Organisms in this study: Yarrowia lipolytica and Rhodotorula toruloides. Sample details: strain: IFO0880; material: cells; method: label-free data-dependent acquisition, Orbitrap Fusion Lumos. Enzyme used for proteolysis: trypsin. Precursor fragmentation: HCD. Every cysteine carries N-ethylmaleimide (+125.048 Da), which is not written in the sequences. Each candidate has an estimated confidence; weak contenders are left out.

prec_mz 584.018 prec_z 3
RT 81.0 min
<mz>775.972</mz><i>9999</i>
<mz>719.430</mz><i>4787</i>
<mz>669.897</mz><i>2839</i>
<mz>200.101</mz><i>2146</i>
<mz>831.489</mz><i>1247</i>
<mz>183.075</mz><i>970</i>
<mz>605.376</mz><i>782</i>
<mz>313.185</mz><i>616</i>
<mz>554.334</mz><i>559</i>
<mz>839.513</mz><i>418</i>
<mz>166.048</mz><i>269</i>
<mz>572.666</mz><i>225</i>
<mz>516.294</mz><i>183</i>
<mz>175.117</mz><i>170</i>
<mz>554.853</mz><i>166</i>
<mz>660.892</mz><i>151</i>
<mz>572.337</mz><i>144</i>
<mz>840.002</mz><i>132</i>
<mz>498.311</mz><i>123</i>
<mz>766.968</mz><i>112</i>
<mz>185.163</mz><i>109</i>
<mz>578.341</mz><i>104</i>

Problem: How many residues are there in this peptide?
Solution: 15 residues long.

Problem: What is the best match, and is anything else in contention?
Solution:
1. AQLVETIRPILPMIR - secure, 99%

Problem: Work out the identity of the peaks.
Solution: y1 (175.117) | y4 (516.294) | y7 (839.513) | y8++ (498.311) | y9++ (554.853) | y10++ (605.376) | y11++ (669.897) | y12++ (719.430) | y13++ (775.972) | y14++ (840.002) | b2 (200.101) | b3 (313.185) | y11-H2O++ (660.892) | y13-H2O++ (766.968) | y14-NH3++ (831.489) | b2-NH3 (183.075) | precursor-NH3+++ (578.341)

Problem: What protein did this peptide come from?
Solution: FGENESH: predicted gene_6.231 protein (FGENESH: predicted gene_6.231, A0A0K3CET5, Rhodotorula toruloides), residues 687 to 701; the same sequence is also encoded elsewhere (other genes: 3).

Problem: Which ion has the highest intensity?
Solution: The peak at m/z 775.972 belongs to y13++, i.e. the last 13 residues (LVETIRPILPMIR), charge 2+.

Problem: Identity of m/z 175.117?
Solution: Ion: y1. m/z: 175.117. Corresponds to the last residue (R), charge 1+.